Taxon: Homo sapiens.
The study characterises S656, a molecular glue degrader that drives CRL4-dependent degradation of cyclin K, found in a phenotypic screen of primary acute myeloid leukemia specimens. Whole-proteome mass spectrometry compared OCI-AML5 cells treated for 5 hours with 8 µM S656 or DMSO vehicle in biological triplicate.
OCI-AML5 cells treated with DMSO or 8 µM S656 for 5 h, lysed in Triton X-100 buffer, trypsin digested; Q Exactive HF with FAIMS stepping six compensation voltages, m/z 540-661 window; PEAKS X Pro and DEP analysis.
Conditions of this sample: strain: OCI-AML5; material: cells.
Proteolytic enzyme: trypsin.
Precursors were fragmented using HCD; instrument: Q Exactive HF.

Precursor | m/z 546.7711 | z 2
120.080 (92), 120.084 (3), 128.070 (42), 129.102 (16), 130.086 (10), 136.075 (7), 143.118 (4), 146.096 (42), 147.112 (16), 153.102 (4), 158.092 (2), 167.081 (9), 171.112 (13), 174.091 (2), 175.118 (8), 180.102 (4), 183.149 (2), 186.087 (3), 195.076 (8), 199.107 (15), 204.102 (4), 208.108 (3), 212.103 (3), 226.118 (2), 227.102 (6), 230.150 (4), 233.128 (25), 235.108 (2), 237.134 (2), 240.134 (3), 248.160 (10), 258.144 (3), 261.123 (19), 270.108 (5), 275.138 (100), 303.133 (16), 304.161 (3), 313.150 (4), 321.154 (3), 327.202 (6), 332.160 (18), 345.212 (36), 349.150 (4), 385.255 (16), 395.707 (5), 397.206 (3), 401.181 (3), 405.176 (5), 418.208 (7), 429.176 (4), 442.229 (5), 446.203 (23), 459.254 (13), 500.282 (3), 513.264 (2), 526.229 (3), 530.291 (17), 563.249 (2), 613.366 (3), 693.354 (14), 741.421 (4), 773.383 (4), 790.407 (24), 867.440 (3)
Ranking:
* [Delta:H(2)C(2)]-FEPYANPTK	very likely
Modified residues: an acetaldehyde adduct on the N-terminus; Share of listed intensity explained: 78%; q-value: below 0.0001; Neutral mass: 1091.528 Da; Residues whose order the peaks leave open: none
Fragment annotation: 120.080 imm F | 129.102 y1-H2O | 130.086 y1-NH3 | 136.075 imm Y | 146.096 a1 | 147.112 y1 | 158.092 internal-AN-CO | 171.112 internal-PT-CO | 174.091 b1 | 186.087 internal-AN | 199.107 internal-PT | 212.103 internal-NP | 227.102 internal-EP | 230.150 y2-H2O | 233.128 internal-PY-CO | 235.108 internal-YA | 248.160 y2 | 261.123 internal-PY | 275.138 a2 | 303.133 b2 | 313.150 internal-NPT | 327.202 y3-H2O | 332.160 internal-PYA | 345.212 y3 | 349.150 internal-YAN | 395.707 y7++ | 442.229 y4-NH3 | 446.203 internal-PYAN | 459.254 y4 | 513.264 y5-NH3 | 530.291 y5 | 563.249 b4 | 693.354 y6 | 773.383 y7-NH3 | 790.407 y7